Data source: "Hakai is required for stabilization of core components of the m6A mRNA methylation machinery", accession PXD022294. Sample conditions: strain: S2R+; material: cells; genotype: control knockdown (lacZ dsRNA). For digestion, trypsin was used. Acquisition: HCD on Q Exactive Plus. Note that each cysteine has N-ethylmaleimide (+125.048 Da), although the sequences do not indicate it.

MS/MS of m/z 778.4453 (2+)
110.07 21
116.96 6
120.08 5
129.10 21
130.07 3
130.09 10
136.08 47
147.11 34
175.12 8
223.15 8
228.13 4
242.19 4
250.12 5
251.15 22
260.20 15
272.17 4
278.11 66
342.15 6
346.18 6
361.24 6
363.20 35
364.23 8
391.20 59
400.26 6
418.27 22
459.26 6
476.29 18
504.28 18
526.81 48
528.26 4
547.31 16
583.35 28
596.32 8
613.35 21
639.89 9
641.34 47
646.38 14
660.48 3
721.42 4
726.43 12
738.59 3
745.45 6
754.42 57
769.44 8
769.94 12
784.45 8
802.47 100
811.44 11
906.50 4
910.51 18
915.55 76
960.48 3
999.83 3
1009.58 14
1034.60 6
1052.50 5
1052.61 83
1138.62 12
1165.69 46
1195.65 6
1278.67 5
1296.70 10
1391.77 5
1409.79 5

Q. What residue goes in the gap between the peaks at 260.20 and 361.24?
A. The gap amounts to 101.04; the matching residue is threonine (T) at residue mass 101.05.

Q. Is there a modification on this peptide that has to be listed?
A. None.

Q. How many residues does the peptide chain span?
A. The peptide is 15 residues long.

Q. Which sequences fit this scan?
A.
* GGYILHIGVVEGTLK (0.99)

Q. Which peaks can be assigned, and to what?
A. 110.07 (Imm-H), 129.10 (y(1)-H2O), 130.09 (y(1)-NH3), 136.08 (Imm-Y), 147.11 (y(1)), 223.15 (internal-LH-CO), 242.19 (y(2)-H2O), 250.12 (a(3)), 251.15 (internal-LH), 260.20 (y(2)), 278.11 (b(3)), 361.24 (y(3)), 363.20 (a(4)), 364.23 (internal-ILH), 391.20 (b(4)), 400.26 (y(4)-H2O), 418.27 (y(4)), 476.29 (a(5)), 504.28 (b(5)), 526.81 (y(10) 2+), 547.31 (y(5)), 583.35 (y(11) 2+), 613.35 (a(6)), 639.89 (y(12) 2+), 641.34 (b(6)), 646.38 (y(6)), 721.42 (y(13) 2+), 726.43 (a(7)), 745.45 (y(7)), 754.42 (b(7)), 769.44 (p-H2O 2+), 769.94 (p-NH3 2+), 784.45 (y(8)-H2O), 802.47 (y(8)), 811.44 (b(8)), 910.51 (b(9)), 915.55 (y(9)), 1009.58 (b(10)), 1034.60 (y(10)-H2O), 1052.61 (y(10)), 1138.62 (b(11)), 1165.69 (y(11)), 1195.65 (b(12)), 1278.67 (b(13)-H2O), 1296.70 (b(13)), 1391.77 (b(14)-H2O), 1409.79 (b(14))

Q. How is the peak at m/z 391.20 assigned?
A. The peak at m/z 391.20 is the ion b(4), which here means the first 4 residues (GGYI), charge 1+.

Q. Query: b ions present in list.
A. b3, b4, b5, b6, b7, b8, b9, b10, b11, b12, b13 and b14.

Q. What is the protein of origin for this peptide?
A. Alanine--tRNA ligase, cytoplasmic (AlaRS, Q9VLM8), residues 569 to 583 (other genes whose proteins hold it: 1).